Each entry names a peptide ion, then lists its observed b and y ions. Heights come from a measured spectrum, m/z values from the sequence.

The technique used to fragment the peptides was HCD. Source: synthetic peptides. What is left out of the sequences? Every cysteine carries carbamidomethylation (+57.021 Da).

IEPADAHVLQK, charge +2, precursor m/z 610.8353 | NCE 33
489.772		100 "y9^2+"
978.537		31 "y9"
243.134		18 "b2"
147.113		10 "y1"
810.447		10 "y7"
881.484		8 "y8"
695.420		6 "y6"
624.383		5 "y5"
441.246		5 "y8^2+"
388.255		5 "y3"
487.324		4 "y4"
833.415		4 "b8"
405.727		3 "y7^2+"
275.171		3 "y2"
554.293		1 "y10^2+"
417.211		1 "b8^2+"
348.214		1 "y6^2+"
734.347		1 "b7"
1074.558		1 "b10"
946.499		1 "b9"
1107.579		1 "y10"

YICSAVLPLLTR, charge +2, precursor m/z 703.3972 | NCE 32
1129.640		100 "y10"
599.388		79 "y5"
969.609		71 "y9"
712.472		69 "y6"
811.540		68 "y7"
882.577		50 "y8"
277.155		28 "b2"
437.185		13 "b3"
175.119		7 "y1"
694.323		3 "b6"
1242.724		3 "y11"
276.167		3 "y2"
595.254		2 "b5"
565.324		2 "y10^2+"

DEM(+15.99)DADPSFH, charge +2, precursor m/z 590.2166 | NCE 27
487.230		100 "y4"
788.321		37 "y7"
468.182		37 "y8^2+"
156.077		31 "y1"
602.257		28 "y5"
673.294		21 "y6"
245.077		20 "b2"
392.112		18 "b3"
935.356		14 "y8"
507.139		12 "b4"
303.145		9 "y2"
578.176		7 "b5"
390.177		6 "y3"
693.203		6 "b6"
532.703		2 "y9^2+"
1024.356		1 "b9"
877.288		1 "b8"

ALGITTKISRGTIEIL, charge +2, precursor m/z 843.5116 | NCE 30
721.422		100 "b14^2+"
777.964		64 "b15^2+"
1331.789		55 "y12"
242.150		51 "b3"
1001.599		47 "y9"
888.515		31 "y8"
751.451		29 "y14^2+"
1230.742		25 "y11"
1129.694		22 "y10"
185.128		18 "b2"
355.234		17 "b4"
666.398		16 "y12^2+"
245.186		14 "y2"
656.901		14 "b13^2+"
1501.895		11 "y14"
600.359		11 "b12^2+"
798.508		9 "b8"
1441.837		9 "b14"
456.282		9 "b5"
1312.795		9 "b13"
801.483		8 "y7"
807.993		8 "y15^2+"
1041.641		6 "b10"
132.102		6 "y1"
885.540		5 "b9"
722.940		5 "y13^2+"
487.313		4 "y4"

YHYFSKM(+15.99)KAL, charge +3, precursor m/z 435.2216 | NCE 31
301.130		100 "b2"
464.193		25 "b3"
132.102		22 "y1"
478.269		7 "y4"
331.234		7 "y3"
693.396		7 "y6"
570.797		6 "y9^2+"
502.268		5 "y8^2+"
203.139		5 "y2"
840.465		4 "y7"
611.261		4 "b4"
606.364		2 "y5"
420.736		2 "y7^2+"
698.293		2 "b5"
1003.528		1 "y8"